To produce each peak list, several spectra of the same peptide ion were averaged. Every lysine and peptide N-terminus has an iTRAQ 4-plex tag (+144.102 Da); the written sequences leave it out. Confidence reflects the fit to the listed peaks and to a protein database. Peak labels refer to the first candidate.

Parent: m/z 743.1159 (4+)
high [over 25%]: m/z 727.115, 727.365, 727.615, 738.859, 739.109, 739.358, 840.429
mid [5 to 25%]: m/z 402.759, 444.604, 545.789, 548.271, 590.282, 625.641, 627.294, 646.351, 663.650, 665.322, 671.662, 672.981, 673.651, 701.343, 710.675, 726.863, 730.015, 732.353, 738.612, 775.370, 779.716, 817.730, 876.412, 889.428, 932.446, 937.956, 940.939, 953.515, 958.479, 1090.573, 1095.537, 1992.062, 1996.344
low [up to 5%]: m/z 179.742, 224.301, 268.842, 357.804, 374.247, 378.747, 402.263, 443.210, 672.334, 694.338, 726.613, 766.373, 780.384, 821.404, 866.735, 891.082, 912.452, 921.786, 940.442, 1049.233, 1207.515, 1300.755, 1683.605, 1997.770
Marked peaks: 545.789 = y10²⁺, 548.271 = b9²⁺, 625.641 = y18³⁺, 627.294 = b17³⁺, 646.351 = y6, 665.322 = b11²⁺, 672.981 = b18³⁺, 710.675 = b19³⁺, 726.863 = y13-NH3²⁺, 727.115 = precursor-CH4SO⁴⁺, 727.365 = precursor-CH4SO⁴⁺+i, 727.615 = precursor-CH4SO⁴⁺+2i, 738.612 = precursor-H2O⁴⁺, 738.859 = precursor-NH3⁴⁺, 739.109 = precursor-NH3⁴⁺+i, 739.358 = precursor-NH3⁴⁺+2i, 775.370 = b21³⁺, 779.716 = y22³⁺, 817.730 = y23³⁺, 840.429 = y8, 866.735 = y24³⁺, 876.412 = b16²⁺, 889.428 = y17²⁺, 932.446 = b26³⁺, 937.956 = y18²⁺, 940.442 = b17²⁺, 940.939 = b17²⁺+i, 953.515 = y9, 958.479 = b8, 1090.573 = y10, 1095.537 = b9
Peptide: GVAM[Oxidation]NPVEHPHGGGNHQHIGHPSTVSR [secure, 99%]
Molecular formula: C122[13C]3H193N44[15N]O38S

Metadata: Species of origin: Plasmodium falciparum. Ions fragmented via HCD.